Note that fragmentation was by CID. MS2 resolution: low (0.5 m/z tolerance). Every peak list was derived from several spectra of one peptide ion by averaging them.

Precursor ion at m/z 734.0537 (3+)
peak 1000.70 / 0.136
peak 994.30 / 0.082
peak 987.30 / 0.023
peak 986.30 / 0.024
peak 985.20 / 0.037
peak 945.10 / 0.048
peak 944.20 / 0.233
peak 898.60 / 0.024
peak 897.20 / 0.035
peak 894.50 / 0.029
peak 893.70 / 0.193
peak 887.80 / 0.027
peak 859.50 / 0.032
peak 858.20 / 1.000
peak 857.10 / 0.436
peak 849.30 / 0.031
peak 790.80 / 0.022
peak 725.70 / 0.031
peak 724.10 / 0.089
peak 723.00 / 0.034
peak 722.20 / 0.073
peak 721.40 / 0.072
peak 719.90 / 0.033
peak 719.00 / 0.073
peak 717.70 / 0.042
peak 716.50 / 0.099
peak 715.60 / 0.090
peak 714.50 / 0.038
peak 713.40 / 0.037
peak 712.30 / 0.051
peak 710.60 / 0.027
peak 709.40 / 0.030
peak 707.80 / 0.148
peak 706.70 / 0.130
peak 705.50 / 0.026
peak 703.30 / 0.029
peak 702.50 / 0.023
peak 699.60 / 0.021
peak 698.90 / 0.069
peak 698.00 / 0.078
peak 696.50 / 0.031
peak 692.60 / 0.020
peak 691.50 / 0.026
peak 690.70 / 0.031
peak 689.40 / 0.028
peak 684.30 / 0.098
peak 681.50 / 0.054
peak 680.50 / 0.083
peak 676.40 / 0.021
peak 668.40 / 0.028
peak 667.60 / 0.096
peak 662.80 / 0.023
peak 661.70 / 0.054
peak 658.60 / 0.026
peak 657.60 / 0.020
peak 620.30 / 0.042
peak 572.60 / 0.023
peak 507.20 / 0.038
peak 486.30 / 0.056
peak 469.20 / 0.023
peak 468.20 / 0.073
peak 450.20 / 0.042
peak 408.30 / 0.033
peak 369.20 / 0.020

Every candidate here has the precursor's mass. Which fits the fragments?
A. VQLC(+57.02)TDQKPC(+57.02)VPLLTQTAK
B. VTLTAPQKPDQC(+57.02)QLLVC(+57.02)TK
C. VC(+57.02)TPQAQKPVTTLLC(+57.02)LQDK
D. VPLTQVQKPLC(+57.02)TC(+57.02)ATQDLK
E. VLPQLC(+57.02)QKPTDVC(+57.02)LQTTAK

Option B: VTLTAPQKPDQC(+57.02)QLLVC(+57.02)TK. b and y ions with a match: 5 for A, 12 for B, 2 for C, 4 for D and 4 for E.

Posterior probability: 99%
Peak identities: y3 (408.30); y4 (507.20); y5 (620.30); y14++ (858.20); y15++ (893.70); y16++ (944.20); y17++ (1000.70); y17+++ (667.60); b5 (486.30); y6-NH3 (716.50)